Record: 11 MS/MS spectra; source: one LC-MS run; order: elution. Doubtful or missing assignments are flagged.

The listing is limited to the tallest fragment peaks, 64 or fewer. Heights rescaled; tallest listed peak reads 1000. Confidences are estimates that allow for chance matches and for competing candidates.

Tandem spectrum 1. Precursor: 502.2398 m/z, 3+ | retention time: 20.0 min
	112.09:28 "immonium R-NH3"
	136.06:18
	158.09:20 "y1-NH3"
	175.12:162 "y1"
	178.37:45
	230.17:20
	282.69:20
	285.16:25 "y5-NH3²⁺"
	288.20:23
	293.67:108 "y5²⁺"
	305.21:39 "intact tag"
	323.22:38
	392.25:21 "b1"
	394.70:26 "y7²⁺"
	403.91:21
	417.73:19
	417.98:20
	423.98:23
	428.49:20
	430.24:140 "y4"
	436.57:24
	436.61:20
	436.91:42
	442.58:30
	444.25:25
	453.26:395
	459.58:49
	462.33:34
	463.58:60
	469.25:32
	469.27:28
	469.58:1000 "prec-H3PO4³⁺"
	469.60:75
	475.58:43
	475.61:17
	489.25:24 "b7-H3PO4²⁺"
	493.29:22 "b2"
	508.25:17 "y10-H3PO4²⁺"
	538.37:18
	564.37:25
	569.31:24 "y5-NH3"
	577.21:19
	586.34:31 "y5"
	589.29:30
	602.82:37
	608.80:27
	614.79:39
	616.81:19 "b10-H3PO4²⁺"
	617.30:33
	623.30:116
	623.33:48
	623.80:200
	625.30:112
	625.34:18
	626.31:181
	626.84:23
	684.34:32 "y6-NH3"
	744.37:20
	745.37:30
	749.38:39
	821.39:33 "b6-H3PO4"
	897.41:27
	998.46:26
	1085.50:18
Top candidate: [TMTpro]-STGS[Phospho]SDRPSAR
Conf.: 90%
Runners-up: [TMTpro]-STGSS[Phospho]DRPSAR (prob. 10%)
Positional isomers that this scan does not fully resolve.

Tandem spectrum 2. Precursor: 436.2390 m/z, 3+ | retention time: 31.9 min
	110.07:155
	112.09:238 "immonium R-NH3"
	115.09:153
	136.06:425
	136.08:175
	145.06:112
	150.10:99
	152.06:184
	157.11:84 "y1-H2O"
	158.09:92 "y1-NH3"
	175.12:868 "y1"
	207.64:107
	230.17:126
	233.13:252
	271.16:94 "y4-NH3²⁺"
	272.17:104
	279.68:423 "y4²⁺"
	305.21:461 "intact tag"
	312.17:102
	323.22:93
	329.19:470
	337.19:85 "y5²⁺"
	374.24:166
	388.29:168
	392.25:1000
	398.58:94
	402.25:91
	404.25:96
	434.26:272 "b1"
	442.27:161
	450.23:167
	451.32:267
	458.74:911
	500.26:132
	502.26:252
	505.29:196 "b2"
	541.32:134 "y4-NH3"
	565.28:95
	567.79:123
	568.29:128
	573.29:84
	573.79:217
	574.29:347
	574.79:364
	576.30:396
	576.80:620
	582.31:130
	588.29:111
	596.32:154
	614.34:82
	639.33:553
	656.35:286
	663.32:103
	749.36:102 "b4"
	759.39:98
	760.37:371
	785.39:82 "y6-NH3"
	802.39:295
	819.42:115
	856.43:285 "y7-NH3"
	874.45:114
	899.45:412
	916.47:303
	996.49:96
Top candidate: [TMTpro]-EAEDNLRR
Conf.: 99%
Probably mixed in: [TMTpro]-SPYGGGRPGR (3+), giving 329.19: y3, 656.35: y7, 819.42: y8, 916.47: y9

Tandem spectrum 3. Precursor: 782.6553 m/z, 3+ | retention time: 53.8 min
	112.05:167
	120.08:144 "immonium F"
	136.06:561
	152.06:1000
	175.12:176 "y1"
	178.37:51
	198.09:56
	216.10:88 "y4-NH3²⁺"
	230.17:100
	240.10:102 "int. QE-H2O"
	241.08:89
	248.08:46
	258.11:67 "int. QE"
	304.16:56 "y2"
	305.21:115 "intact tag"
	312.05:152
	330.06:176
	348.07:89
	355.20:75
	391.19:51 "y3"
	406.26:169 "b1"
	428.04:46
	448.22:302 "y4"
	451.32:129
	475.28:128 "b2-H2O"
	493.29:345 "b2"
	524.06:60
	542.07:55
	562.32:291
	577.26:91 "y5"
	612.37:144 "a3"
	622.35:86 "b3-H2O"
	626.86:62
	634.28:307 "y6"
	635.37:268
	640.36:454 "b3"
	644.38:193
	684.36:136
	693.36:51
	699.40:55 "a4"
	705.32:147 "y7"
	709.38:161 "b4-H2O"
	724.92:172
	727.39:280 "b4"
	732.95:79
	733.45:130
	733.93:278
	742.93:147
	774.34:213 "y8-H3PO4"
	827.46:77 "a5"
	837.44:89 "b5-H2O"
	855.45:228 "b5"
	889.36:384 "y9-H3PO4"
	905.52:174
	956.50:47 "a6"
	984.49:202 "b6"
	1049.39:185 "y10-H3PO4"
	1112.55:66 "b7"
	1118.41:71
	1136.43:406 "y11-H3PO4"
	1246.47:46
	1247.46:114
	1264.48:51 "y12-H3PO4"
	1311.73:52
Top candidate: [TMTpro]-TSFSQEQSC[Carbamidomethyl]DS[Phospho]AGEGSER
Conf.: 99%

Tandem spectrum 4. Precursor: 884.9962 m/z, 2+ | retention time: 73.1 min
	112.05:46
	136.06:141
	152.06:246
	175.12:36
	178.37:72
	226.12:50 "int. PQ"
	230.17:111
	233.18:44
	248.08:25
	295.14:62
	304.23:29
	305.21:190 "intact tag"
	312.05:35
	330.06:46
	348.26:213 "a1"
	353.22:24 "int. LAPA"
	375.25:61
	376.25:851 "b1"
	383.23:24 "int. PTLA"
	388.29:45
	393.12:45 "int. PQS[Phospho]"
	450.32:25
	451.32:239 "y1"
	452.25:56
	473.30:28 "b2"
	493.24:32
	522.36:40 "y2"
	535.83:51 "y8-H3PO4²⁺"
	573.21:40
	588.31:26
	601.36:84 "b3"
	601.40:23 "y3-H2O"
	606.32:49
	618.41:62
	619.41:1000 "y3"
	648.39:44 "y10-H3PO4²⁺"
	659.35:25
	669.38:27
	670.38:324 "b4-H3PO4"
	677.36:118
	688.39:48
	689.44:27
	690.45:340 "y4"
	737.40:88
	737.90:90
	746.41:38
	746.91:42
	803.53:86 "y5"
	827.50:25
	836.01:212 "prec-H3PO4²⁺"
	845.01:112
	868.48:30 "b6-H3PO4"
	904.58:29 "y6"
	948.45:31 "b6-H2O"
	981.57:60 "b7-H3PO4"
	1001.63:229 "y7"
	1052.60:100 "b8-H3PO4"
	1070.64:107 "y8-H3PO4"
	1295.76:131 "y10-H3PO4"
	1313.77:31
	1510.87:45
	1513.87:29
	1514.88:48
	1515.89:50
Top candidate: [TMTpro]-APQS[Phospho]PTLAPAK[TMTpro]
Conf.: 99%

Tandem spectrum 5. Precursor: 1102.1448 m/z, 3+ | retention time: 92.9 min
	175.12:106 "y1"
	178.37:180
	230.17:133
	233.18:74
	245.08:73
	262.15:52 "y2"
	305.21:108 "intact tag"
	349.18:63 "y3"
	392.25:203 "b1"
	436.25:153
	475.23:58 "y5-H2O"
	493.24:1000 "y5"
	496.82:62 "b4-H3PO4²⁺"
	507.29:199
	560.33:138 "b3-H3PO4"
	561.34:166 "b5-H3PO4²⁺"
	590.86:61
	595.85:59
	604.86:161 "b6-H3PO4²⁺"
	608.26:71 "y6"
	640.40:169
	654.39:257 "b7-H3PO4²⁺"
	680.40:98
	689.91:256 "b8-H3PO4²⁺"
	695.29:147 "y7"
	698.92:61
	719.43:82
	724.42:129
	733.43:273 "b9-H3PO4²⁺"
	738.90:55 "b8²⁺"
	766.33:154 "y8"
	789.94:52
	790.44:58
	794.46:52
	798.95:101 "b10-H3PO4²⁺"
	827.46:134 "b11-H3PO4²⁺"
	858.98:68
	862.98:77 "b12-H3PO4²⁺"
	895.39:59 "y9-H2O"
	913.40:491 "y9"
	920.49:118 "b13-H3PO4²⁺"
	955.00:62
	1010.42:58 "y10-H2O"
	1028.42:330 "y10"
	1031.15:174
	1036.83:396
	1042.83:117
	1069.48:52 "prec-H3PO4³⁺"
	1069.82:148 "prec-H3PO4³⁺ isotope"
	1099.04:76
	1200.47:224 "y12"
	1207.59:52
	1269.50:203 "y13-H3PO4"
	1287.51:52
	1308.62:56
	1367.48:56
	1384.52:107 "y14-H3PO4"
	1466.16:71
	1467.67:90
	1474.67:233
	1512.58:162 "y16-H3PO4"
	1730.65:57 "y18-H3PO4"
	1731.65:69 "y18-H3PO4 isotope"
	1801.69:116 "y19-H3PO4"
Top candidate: [TMTpro]-SVS[Phospho]K[TMTpro]ESVASMGADS[Phospho]GDDFASDGSSSR
Conf.: 90%
Runners-up: [TMTpro]-S[Phospho]VSK[TMTpro]ESVASMGADS[Phospho]GDDFASDGSSSR (prob. 10%)
Positional isomers that this scan does not fully resolve.

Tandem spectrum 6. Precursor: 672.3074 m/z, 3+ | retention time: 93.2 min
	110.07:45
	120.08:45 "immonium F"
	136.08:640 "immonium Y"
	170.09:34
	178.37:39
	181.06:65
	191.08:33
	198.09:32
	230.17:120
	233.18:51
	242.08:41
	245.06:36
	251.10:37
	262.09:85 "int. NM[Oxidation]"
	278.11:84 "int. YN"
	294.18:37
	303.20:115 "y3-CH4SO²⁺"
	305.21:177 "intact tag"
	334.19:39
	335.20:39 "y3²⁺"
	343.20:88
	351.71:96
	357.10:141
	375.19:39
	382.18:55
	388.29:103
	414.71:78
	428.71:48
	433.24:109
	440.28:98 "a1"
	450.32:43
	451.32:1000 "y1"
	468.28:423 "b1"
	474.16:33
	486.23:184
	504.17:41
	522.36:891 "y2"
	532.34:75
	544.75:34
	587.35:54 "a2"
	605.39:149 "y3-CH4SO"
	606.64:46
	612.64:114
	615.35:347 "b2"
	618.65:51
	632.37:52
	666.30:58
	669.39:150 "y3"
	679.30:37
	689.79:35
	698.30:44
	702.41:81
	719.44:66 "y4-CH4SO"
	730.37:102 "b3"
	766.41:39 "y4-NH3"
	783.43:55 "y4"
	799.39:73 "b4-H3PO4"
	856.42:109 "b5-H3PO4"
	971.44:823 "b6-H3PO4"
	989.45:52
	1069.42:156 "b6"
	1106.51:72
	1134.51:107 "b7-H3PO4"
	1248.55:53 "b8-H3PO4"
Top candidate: [TMTpro]-YFDS[Phospho]GDYNM[Oxidation]AK[TMTpro]
Conf.: 99%

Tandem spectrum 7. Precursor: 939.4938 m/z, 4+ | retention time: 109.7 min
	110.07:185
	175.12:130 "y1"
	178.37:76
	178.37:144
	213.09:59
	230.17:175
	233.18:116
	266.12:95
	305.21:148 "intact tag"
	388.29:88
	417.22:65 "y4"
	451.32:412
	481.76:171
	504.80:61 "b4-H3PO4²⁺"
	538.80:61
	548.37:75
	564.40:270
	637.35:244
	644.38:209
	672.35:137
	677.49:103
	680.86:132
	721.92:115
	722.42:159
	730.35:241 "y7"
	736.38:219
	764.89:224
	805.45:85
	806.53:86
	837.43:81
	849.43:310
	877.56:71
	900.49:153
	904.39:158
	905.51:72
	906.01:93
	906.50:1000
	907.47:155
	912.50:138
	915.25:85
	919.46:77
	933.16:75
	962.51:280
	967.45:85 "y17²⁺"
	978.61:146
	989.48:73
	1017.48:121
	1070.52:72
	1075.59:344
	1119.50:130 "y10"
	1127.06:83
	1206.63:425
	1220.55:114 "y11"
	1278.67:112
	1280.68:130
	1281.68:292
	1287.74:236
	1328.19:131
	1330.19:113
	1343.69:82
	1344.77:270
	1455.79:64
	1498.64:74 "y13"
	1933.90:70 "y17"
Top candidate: [TMTpro]-S[Phospho]SK[TMTpro]DLLGK[TMTpro]PPQLYDTPYEPSEGGQR
Conf.: 55%
Runners-up: [TMTpro]-SS[Phospho]K[TMTpro]DLLGK[TMTpro]PPQLYDTPYEPSEGGQR (prob. 35%)
Positional isomers that this scan does not fully resolve.

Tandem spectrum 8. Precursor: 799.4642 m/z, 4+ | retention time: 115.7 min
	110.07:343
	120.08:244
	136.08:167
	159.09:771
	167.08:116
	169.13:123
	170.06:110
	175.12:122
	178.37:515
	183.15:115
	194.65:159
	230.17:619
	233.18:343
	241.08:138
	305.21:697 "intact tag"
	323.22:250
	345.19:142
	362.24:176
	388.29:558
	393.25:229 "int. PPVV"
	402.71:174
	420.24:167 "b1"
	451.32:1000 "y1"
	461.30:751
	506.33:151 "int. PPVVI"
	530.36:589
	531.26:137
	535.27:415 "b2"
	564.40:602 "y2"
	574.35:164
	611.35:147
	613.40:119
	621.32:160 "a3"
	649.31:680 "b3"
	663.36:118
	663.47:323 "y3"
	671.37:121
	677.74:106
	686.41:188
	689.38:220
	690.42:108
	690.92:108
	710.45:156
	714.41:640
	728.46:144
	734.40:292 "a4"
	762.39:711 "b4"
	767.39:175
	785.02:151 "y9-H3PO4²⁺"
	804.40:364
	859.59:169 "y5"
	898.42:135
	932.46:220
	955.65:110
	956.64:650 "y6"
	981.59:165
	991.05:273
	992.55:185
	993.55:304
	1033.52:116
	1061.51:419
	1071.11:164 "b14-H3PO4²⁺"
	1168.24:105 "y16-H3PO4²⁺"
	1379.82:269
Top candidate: [TMTpro]-DDNLPLTEAVRPK[TMTpro]T[Phospho]PPVVIK[TMTpro]
Conf.: 90%
Runners-up: [TMTpro]-DDNLPLT[Phospho]EAVRPK[TMTpro]TPPVVIK[TMTpro] (prob. 5%)
Positional isomers that this scan does not fully resolve.

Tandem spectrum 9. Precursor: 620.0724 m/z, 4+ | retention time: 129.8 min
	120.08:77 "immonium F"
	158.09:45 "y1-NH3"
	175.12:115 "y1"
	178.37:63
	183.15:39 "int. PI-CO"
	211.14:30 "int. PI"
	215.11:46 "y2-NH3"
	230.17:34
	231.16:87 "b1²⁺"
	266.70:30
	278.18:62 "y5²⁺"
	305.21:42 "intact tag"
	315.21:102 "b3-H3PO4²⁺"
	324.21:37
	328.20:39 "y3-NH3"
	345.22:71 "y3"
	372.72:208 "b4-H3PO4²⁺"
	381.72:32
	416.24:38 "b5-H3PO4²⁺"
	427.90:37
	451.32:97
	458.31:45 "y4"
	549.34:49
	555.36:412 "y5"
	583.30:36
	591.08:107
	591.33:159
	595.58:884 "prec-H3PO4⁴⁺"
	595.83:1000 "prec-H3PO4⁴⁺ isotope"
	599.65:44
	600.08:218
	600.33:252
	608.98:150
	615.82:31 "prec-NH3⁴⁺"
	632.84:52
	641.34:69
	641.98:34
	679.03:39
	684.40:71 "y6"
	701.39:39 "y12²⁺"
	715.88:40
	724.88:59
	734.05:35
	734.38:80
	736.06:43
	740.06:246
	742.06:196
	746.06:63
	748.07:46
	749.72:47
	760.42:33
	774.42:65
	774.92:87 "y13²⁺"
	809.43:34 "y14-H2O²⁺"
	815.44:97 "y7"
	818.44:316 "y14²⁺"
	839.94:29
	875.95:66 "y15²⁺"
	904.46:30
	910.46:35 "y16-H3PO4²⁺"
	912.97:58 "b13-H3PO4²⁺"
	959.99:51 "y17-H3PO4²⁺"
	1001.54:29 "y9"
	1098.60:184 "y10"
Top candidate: [TMTpro]-RVS[Phospho]DSFFRPSVMEPILGR
Conf.: 90%
Runners-up: [TMTpro]-RVSDS[Phospho]FFRPSVMEPILGR (prob. 10%)
Positional isomers that this scan does not fully resolve.

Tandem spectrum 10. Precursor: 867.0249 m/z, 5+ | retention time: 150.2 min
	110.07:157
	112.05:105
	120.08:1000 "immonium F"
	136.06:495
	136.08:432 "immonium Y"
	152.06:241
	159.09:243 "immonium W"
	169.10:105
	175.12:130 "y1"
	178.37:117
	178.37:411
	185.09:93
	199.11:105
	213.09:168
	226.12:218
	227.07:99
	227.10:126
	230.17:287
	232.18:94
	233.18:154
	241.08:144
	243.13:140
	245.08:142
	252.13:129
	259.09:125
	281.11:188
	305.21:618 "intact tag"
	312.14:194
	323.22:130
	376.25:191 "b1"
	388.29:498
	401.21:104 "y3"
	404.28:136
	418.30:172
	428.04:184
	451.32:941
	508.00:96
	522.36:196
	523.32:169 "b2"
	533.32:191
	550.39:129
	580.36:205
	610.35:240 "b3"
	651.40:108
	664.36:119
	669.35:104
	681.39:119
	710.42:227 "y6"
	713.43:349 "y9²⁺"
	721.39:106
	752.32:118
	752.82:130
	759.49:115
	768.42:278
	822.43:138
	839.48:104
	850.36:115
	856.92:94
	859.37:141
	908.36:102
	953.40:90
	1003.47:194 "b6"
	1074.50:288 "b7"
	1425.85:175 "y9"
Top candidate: [TMTpro]-AFSYDDALEDPAPMT[Phospho]PPPSDM[Oxidation]GSIPWK[TMTpro]PVIPER
Conf.: 35%
Runners-up: [TMTpro]-AFSYDDALEDPAPMTPPPS[Phospho]DM[Oxidation]GSIPWK[TMTpro]PVIPER (prob. 25%); [TMTpro]-AFSYDDALEDPAPM[Oxidation]TPPPS[Phospho]DMGSIPWK[TMTpro]PVIPER (prob. 15%); [TMTpro]-AFSYDDALEDPAPMTPPPSDM[Oxidation]GS[Phospho]IPWK[TMTpro]PVIPER (prob. 10%)
Positional isomers that this scan does not fully resolve.

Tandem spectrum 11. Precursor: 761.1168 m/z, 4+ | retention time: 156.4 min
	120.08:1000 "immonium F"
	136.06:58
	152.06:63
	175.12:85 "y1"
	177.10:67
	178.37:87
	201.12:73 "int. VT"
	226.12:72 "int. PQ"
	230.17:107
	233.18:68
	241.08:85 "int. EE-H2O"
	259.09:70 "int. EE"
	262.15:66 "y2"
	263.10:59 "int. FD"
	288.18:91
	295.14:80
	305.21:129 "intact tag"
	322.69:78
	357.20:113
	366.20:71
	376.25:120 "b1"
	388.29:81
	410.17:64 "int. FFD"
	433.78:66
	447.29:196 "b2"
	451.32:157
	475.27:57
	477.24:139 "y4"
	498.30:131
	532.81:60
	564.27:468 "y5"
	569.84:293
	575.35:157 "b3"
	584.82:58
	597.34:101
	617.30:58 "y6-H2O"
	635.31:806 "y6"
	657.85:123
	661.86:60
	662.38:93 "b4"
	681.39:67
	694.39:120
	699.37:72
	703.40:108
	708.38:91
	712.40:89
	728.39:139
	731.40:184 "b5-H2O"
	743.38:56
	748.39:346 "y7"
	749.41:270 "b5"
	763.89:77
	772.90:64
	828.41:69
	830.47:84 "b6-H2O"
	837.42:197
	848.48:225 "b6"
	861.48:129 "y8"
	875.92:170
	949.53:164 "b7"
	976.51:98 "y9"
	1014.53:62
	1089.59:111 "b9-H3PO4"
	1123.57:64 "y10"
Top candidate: [TMTpro]-AAQSSVTAS[Phospho]PQTEEFFDLIASSQSR
Conf.: 98%

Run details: Material from Mus musculus was analysed. Protease used: trypsin. Setup: Orbitrap Fusion Lumos, HCD.